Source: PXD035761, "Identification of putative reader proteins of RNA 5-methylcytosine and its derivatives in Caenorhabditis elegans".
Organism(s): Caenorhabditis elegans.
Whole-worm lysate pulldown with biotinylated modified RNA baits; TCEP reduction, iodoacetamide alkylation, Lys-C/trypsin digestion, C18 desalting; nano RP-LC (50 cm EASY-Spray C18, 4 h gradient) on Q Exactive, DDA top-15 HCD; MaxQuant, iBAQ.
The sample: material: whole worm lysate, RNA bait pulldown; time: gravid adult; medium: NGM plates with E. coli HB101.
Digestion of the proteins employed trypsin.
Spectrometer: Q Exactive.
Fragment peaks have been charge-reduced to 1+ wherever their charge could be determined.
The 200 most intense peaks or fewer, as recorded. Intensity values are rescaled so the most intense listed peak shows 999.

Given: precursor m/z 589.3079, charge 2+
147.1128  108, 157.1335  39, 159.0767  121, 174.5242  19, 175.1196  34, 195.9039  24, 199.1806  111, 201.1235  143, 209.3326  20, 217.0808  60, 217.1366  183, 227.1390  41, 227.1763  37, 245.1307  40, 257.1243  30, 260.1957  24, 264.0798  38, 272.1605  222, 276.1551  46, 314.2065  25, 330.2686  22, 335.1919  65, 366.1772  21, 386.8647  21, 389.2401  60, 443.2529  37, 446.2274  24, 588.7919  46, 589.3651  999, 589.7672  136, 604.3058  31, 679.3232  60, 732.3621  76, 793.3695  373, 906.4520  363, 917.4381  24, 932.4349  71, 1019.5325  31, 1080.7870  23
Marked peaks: {"147.11": "y1", "159.08": "b2", "199.18": "IL-CO internal", "227.18": "IL internal", "272.16": "b3", "335.19": "y3", "446.23": "y4-H2O", "679.32": "y6", "793.37": "y7", "906.45": "y8", "1019.53": "y9"}
Best candidate: SAILNNTETSK [0.99]
Mods: none; Chemical formula: C48H84N14O20; Calculated mass: 1176.5986 Da; Matched intensity: 39%; Cleavages seen: 6 of 10; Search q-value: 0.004; Protein: Guanine nucleotide-binding protein-like 3 homolog (nst-1, Q21086); Organism: Caenorhabditis elegans; Neutral mass: 1176.601 Da; Stretches of unproven order: S1-A2, N6-E8, T9-S10